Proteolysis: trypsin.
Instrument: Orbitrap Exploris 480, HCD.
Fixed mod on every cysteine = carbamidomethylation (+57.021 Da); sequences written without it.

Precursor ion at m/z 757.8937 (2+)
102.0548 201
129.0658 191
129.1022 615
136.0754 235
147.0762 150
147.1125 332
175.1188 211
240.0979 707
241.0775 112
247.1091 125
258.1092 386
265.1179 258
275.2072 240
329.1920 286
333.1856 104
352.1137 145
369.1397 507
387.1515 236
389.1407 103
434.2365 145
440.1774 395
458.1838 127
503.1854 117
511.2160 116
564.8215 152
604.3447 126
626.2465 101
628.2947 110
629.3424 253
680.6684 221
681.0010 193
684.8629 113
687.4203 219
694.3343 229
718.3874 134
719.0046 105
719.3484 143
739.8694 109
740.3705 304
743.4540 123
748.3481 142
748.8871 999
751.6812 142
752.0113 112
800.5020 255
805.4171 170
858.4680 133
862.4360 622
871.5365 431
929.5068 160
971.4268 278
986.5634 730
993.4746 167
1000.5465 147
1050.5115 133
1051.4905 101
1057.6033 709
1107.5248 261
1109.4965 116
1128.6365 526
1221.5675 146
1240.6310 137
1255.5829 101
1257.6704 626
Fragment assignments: no assignments
Putative peptide: unidentified